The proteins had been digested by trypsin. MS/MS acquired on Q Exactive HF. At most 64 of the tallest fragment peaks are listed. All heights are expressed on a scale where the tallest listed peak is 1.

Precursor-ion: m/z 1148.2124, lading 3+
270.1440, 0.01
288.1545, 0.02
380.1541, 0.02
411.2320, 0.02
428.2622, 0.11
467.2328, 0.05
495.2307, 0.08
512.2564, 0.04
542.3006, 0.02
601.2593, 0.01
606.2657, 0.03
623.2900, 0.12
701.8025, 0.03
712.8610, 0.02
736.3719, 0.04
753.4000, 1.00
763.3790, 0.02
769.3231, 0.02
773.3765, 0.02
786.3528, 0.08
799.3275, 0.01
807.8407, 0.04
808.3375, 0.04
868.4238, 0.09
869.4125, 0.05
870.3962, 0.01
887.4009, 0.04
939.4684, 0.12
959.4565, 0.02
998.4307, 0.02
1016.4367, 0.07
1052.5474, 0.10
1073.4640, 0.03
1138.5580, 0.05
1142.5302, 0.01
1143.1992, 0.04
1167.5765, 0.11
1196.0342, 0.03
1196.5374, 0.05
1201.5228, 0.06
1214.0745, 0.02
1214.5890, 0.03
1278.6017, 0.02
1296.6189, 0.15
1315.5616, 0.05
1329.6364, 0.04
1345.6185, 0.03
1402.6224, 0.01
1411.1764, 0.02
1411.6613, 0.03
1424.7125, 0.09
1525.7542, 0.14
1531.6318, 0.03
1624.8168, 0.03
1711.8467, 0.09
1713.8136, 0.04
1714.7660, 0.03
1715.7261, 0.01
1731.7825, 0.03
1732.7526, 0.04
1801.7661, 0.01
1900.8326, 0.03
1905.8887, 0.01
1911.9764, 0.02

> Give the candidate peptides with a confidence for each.
VGSNHQYTEGQNSETVSVTKEDIADPNNPGVR (prob. 99%)

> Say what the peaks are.
270.14 [int. TVS-H2O], 288.15 [int. TVS], 411.23 [y4-NH3], 428.26 [y4], 467.23 [a5], 495.23 [b5], 542.30 [y5], 601.26 [b11++], 606.27 [b6-NH3], 623.29 [b6], 701.80 [b13++], 712.86 [y13++], 736.37 [y7-NH3], 753.40 [y7], 763.38 [y14++], 769.32 [b7-NH3], 786.35 [b7], 807.84 [b15-H2O++], 808.34 [b15-NH3++], 868.42 [y8], 887.40 [b8], 939.47 [y9], 998.43 [b9-H2O], 1016.44 [b9], 1052.55 [y10], 1073.46 [b10], 1142.53 [prec-NH3+++], 1167.58 [y11], 1196.03 [b22++], 1196.54 [b22++ iso1], 1201.52 [b11], 1214.07 [y23++], 1278.60 [y24++], 1296.62 [y12], 1315.56 [b12], 1345.62 [b25++], 1402.62 [b13], 1424.71 [y13], 1525.75 [y14], 1531.63 [b14], 1624.82 [y15], 1711.85 [y16], 1731.78 [b16], 1801.77 [b17-NH3], 1900.83 [b18-NH3], 1911.98 [y18]

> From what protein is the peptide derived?
Uncharacterized protein (DPMN_031592, A0A9D4M2L8), residues 343 to 374.